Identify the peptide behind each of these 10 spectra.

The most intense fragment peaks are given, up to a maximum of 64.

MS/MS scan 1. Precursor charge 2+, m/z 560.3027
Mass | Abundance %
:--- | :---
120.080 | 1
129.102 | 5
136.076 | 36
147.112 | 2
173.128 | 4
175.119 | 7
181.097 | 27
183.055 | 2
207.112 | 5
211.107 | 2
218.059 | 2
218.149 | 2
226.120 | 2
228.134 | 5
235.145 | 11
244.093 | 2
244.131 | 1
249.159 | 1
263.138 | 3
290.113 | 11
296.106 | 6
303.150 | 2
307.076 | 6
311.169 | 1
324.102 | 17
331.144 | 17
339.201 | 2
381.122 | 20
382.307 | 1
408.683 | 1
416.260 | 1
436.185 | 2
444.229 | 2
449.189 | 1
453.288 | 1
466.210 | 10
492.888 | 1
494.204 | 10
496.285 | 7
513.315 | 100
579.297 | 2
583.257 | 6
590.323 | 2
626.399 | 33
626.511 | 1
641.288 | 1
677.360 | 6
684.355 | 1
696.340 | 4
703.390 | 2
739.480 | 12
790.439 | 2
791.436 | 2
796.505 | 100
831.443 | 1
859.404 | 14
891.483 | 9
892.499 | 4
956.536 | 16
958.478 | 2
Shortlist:
1) YC(cam)GLIPGAIR (99%)
Chemical formula: C50H82N14O13S | Backbone bonds with an ion: 7 of 9 | Neutral mass: 1118.591 Da
Peaks accounted for:
136.076,imm(Y)
175.119,y1
218.059,internal C(cam)G
226.120,internal PGA
296.106,a2
324.102,b2
331.144,internal C(cam)GL
339.201,internal IPGA
381.122,b3
416.260,y4
444.229,internal C(cam)GLI
466.210,a4
494.204,b4
496.285,y5-17
513.315,y5
626.399,y6
739.480,y7
796.505,y8
956.536,y9

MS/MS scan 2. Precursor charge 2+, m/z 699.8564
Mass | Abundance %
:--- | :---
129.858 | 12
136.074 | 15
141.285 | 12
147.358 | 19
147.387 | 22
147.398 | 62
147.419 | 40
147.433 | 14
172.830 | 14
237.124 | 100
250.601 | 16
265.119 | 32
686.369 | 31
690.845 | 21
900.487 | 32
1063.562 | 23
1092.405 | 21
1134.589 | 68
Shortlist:
1) TYAYLTPDLWR (90%)
Chemical formula: C67H95N15O18 | Backbone bonds with an ion: 4 of 10 | Neutral mass: 1397.698 Da
Peaks accounted for:
136.074,imm(Y)
237.124,a2
265.119,b2
686.369,y5
690.845,precursor-18^2+
900.487,y7
1063.562,y8
1134.589,y9

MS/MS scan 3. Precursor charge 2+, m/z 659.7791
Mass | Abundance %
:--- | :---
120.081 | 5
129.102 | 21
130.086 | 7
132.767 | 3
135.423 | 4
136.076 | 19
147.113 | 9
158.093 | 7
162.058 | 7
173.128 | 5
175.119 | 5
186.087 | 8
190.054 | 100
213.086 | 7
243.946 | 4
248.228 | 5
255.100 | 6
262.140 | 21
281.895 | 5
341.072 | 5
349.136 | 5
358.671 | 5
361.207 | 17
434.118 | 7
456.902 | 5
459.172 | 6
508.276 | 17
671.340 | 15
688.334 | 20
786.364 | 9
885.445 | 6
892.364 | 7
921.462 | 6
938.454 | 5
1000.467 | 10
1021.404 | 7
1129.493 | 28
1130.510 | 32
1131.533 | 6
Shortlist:
1) (ac)-M(ox)EDVDYFVDK (99%)
Chemical formula: C58H83N11O22S | Backbone bonds with an ion: 9 of 9 | Neutral mass: 1317.544 Da
Peaks accounted for:
120.081,imm(F)
129.102,y1-18
130.086,y1-17
136.076,imm(Y)
147.113,y1
162.058,a1
190.054,b1
255.100,b2-64
262.140,y2
361.207,y3
434.118,b3
459.172,internal EDVD
508.276,y4
671.340,y5
786.364,y6
885.445,y7
1000.467,y8
1129.493,y9

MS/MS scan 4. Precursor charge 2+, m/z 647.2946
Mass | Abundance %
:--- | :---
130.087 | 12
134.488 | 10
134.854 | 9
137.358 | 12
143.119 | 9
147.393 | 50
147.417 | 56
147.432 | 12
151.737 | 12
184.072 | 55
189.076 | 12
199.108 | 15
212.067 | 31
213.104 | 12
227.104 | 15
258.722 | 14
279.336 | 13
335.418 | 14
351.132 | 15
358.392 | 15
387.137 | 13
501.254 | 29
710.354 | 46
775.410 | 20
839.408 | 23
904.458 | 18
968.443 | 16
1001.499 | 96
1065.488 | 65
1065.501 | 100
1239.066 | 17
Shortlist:
1) NNPEEGM(ox)M(ox)LVK (90%)
Chemical formula: C52H88N14O20S2 | Backbone bonds with an ion: 4 of 10 | Neutral mass: 1292.575 Da
Peaks accounted for:
130.087,y1-17
212.067,b2-17
710.354,y6
839.408,y7
968.443,y8
1001.499,y9-64
1065.501,y9

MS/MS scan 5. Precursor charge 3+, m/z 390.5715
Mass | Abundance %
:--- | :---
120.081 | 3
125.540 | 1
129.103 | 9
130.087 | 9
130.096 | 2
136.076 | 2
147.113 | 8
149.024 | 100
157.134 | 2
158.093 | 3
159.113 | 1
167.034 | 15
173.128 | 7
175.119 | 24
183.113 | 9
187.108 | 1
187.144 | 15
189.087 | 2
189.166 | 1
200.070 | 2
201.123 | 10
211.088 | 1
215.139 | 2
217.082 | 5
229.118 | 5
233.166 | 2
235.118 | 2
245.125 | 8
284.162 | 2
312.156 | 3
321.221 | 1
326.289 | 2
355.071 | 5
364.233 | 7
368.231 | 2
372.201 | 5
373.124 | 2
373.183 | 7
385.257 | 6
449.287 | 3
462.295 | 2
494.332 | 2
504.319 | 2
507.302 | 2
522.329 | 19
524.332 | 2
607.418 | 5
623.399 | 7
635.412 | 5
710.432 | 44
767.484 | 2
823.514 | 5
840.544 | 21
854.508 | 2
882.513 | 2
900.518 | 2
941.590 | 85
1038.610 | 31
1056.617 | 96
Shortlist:
1) LDTISVRPLR (99%)
Chemical formula: C51H92N16O15 | Backbone bonds with an ion: 7 of 9 | Neutral mass: 1168.693 Da
Peaks accounted for:
158.093,y1-17
159.113,internal SV-28
175.119,y1
187.108,internal SV
187.144,internal TI-28
189.087,internal DT-28
201.123,a2
215.139,internal TI
217.082,internal DT
229.118,b2
312.156,b3-18
364.233,y6^2+
368.231,y3-17
385.257,y3
462.295,y8-18^2+
524.332,y4-17
623.399,y5-17
710.432,y6-17
823.514,y7-17
840.544,y7
854.508,a8
882.513,b8
941.590,y8
1038.610,y9-18
1056.617,y9

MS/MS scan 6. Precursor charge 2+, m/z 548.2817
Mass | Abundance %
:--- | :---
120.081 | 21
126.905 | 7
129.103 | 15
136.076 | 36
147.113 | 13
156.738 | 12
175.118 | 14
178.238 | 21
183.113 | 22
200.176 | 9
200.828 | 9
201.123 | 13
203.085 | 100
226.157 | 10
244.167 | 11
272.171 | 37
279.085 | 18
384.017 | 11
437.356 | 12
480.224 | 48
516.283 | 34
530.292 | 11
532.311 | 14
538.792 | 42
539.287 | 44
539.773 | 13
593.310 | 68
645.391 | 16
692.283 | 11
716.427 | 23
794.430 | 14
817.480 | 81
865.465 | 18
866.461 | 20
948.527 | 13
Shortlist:
1) M(ox)MTALNALSK (85%)
2) MM(ox)TALNALSK (15%)
The fragments leave the site open.
Chemical formula: C45H82N12O15S2 | Backbone bonds with an ion: 6 of 9 | Neutral mass: 1094.549 Da
Peaks accounted for for the leading candidate:
129.103,y1-18
147.113,y1
279.085,b2
516.283,precursor-64^2+
532.311,y5
539.773,precursor-17^2+
645.391,y6
716.427,y7
817.480,y8
948.527,y9

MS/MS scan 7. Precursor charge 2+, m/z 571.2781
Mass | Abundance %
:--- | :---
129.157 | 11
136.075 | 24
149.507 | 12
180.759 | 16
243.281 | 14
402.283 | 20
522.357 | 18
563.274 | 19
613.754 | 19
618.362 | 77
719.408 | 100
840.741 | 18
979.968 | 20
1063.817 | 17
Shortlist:
1) GSDYTSEVRK (90%)
Chemical formula: C47H76N14O19 | Backbone bonds with an ion: 3 of 9 | Neutral mass: 1140.542 Da
Peaks accounted for:
136.075,imm(Y)
402.283,y3
618.362,y5
719.408,y6

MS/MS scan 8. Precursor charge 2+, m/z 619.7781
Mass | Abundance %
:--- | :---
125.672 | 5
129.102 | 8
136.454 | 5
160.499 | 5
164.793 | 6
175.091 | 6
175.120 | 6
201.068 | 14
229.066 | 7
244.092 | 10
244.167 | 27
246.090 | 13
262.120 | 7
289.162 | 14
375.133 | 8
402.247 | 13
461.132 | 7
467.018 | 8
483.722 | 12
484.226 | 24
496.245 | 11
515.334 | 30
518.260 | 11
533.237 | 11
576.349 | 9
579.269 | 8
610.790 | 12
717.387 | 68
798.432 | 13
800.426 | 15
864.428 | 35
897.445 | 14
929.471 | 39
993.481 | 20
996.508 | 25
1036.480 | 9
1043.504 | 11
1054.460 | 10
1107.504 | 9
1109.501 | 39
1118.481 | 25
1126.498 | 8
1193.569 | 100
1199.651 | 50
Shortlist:
1) MNEM(ox)SDLLNR (99%)
Chemical formula: C48H83N15O19S2 | Backbone bonds with an ion: 8 of 9 | Neutral mass: 1237.542 Da
Peaks accounted for:
175.120,y1
229.066,b2-17
246.090,b2
289.162,y2
375.133,b3
402.247,y3
515.334,y4
717.387,y6
800.426,y7-64
864.428,y7
929.471,y8-64
993.481,y8
1107.504,y9

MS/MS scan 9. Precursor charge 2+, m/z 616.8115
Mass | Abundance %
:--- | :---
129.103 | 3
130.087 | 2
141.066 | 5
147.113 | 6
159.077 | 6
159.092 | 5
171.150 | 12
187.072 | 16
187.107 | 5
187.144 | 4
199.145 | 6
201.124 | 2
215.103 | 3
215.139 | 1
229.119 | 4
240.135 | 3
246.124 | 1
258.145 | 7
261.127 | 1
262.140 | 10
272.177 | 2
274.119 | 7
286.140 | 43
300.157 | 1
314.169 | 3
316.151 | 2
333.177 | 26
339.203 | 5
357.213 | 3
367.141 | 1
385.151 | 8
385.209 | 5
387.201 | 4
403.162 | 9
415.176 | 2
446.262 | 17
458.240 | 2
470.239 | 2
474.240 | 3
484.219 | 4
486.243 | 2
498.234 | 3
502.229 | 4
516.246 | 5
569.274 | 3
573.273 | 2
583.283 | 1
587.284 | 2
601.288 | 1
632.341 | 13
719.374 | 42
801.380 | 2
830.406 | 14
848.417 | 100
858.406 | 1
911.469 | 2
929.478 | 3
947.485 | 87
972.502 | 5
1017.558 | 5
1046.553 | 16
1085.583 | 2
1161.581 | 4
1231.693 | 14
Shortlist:
1) ADVVESWIADK (99%)
Chemical formula: C55H85N13O19 | Backbone bonds with an ion: 10 of 10 | Neutral mass: 1231.608 Da
Peaks accounted for:
129.103,y1-18
130.087,y1-17
147.113,y1
159.077,a2
159.092,imm(W)
171.150,internal VV-28
187.072,b2
187.107,internal DV-28
199.145,internal VV
201.124,internal VE-28
215.103,internal DV
229.119,internal VE
246.124,internal SW-28
258.145,a3
262.140,y2
274.119,internal SW
286.140,b3
300.157,internal IAD
314.169,internal DVV
316.151,y3-17
333.177,y3
357.213,a4
385.151,internal ESW-18
385.209,b4
387.201,internal SWI
403.162,internal ESW
446.262,y4
458.240,internal SWIA
502.229,internal VESW
516.246,internal ESWI
601.288,b6
632.341,y5
719.374,y6
830.406,y7-18
848.417,y7
929.478,y8-18
947.485,y8
1046.553,y9
1161.581,y10

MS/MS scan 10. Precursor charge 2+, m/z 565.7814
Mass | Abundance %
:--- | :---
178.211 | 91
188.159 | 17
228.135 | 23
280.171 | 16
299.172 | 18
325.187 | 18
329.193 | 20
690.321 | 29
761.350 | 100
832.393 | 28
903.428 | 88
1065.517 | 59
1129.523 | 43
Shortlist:
1) LNAAAADSNGAR (90%)
Chemical formula: C44H75N17O18 | Backbone bonds with an ion: 4 of 11 | Neutral mass: 1129.548 Da
Peaks accounted for:
228.135,b2
299.172,b3
690.321,y7
761.350,y8
832.393,y9
903.428,y10

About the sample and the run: The study covers Spodoptera frugiperda and Trichoplusia ni. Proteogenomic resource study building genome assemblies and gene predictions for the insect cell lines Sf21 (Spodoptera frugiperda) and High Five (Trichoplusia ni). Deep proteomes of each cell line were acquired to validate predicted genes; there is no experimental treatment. Cleavage enzyme: trypsin. Fragment peaks have been charge-reduced to 1+ wherever their charge could be determined.